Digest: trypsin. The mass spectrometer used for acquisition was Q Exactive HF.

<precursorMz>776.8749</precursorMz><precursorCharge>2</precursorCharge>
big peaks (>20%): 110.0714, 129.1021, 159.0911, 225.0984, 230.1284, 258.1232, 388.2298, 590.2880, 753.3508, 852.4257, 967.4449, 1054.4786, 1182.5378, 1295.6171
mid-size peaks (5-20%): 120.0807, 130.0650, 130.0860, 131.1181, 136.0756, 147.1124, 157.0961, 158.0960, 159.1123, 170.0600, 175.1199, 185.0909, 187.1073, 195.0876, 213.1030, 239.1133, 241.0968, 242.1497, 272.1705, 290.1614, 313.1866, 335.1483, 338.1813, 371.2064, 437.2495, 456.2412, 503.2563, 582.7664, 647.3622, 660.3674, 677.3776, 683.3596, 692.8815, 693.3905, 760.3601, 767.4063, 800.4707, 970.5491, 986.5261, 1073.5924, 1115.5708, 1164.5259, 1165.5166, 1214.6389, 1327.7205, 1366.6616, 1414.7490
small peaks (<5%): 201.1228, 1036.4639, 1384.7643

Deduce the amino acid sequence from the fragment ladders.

Precursor neutral mass is 1551.735 Da (m/z 776.8749, charge state 2+).

Starting from water plus a proton (19.018), the y series reads from the C-terminus:
y1 175.1199: +156.1021 = R
y3 388.2298: +213.1099 = perhaps G + R, or N + V (order unknown)
y4 503.2563: +115.0265 = D
y5 590.2880: +87.0317 = S
y6 753.3508: +163.0628 = Y
y7 852.4257: +99.0749 = V
y8 967.4449: +115.0192 = D
y9 1054.4786: +87.0337 = S
y10 1182.5378: +128.0592 = Q
y11 1295.6171: +113.0793 = L/I
y12 1366.6616: +71.0445 = A
Subtract the last y ion from the whole peptide (MH+): 186.08 = W

b series | from N-terminus | start H+ (1.007):
b2 258.1232: +257.1159 = perhaps A + W, or E + Q (order unknown)
b3 371.2064: +113.0832 = L/I
b? 1165.5166: +794.3102 = a stretch that the mass alone does not identify
Going from the last b ion to the whole peptide (MH+ minus water): 369.22 = a stretch that the mass alone does not identify

Reading, N- to C-terminus: WALQSDVYSD{213.1099}R (unresolved stretches are given as masses). Mass does not tell L from I, so L stands for either.

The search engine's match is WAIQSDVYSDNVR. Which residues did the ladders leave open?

Gap 213.1099 -> NV (213.111)
Whole peptide: calculated 1551.732 Da, measured 1551.735.

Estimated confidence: high, 99%
Labelled peaks: {"258.1232": "b2", "1054.4786": "y9", "1182.5378": "y10", "753.3508": "y6", "230.1284": "a2", "159.0911": "W immonium", "967.4449": "y8", "852.4257": "y7", "1295.6171": "y11", "590.2880": "y5", "388.2298": "y3", "1165.5166": "b10", "371.2064": "b3", "175.1199": "y1", "242.1497": "int IQ", "1366.6616": "y12", "136.0756": "Y immonium", "582.7664": "y10-H2O++", "1164.5259": "y10-H2O", "503.2563": "y4", "313.1866": "int AIQ", "1036.4639": "y9-H2O"}
Another precursor seems to contribute: HSLVEADINVLGER, charge 2, m/z 776.41; its peaks: b2 225.0984, b3 338.1813, b4 437.2495, y9 986.5261, y10 1115.5708, y11 1214.6389, y12 1327.7205, y13 1414.7490